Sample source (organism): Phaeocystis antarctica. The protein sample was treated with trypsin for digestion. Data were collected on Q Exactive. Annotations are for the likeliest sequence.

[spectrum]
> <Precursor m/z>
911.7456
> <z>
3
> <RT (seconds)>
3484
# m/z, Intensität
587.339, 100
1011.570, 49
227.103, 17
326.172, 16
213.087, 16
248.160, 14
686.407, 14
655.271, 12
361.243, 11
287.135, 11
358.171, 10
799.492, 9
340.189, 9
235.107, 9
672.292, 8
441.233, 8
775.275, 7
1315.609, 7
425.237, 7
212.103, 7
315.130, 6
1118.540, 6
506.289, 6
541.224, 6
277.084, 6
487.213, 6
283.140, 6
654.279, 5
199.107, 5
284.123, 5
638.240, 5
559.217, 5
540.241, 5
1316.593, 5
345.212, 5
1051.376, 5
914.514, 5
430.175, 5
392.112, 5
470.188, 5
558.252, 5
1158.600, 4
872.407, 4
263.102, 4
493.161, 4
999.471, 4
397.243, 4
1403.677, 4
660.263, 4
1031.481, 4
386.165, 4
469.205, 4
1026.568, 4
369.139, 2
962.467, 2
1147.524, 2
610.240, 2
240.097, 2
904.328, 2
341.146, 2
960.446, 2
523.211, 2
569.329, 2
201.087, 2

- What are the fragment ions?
  248.160 y2, 361.243 y3, 587.339 y5, 686.407 y6, 799.492 y7, 914.514 y8, 1011.570 y9, 506.289 y9^2, 1158.600 y10, 1031.481 y18^2, 1316.593 y24^2, 287.135 b3, 358.171 b4, 487.213 b5, 558.252 b6, 672.292 b7, 569.329 y5-18, 999.471 y18-64^2, 341.146 b4-17, 469.205 b5-18, 470.188 b5-17, 540.241 b6-18, 541.224 b6-17, 654.279 b7-18, 655.271 b7-17, 199.107 internal PE-28, 201.087 internal AE, 212.103 internal NP, 213.087 internal PD, 227.103 internal PE, 277.084 internal M(ox)E, 283.140 internal ANP, 315.130 internal NAE, 326.172 internal PDL, 386.165 internal ANAE, 392.112 internal DEM(ox), 425.237 internal PDLV, 430.175 internal PNAM(ox), 441.233 internal PEIT, 493.161 internal M(ox)ETD, 559.217 internal PNAM(ox)E, 660.263 internal PNAM(ox)ET

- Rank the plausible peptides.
  TANAEANPNAM(ox)ETDEM(ox)PDLVPEITK (prob. 99%)

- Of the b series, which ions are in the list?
  b3, b4, b5, b6 and b7.